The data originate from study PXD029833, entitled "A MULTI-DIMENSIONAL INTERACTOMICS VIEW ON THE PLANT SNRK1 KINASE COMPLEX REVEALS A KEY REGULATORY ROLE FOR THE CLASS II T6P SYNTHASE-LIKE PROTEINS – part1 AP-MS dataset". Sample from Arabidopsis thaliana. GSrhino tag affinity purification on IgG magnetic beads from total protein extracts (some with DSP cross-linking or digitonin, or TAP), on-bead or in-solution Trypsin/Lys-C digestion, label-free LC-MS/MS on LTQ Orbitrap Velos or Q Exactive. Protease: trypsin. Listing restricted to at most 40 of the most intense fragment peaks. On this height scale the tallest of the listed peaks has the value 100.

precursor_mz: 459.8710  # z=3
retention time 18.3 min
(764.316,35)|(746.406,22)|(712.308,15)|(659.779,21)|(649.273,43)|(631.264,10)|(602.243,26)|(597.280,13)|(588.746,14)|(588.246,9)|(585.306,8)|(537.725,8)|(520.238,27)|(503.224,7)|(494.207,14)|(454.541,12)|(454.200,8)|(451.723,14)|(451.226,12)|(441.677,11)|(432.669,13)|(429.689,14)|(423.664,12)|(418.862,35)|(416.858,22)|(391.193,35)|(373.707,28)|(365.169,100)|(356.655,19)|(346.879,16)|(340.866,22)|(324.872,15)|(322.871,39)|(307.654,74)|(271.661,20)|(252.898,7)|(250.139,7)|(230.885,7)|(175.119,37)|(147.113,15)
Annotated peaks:
mz,ion
175.119,y(1) +R
391.193,y(3) +SE
520.238,y(4) +E
649.273,y(5) +E
764.316,y(6) +D
250.139,b(4)++
307.654,b(5)++ +D
365.169,b(6)++ +D
429.689,b(7)++ +E
494.207,b(8)++ +E
537.725,b(9)++ +S
602.243,b(10)++ +E
631.264,y(5)-H2O
597.280,b(5)-NH3
712.308,b(6)-NH3
356.655,b(6)-NH3++
454.200,prec-NH3+++
Proposed sequence: RRGEDDEESER 99%
Modified residues: none | Molecular formula: C51H84N20O25 | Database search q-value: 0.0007 | Stretches of unproven order: R1-E4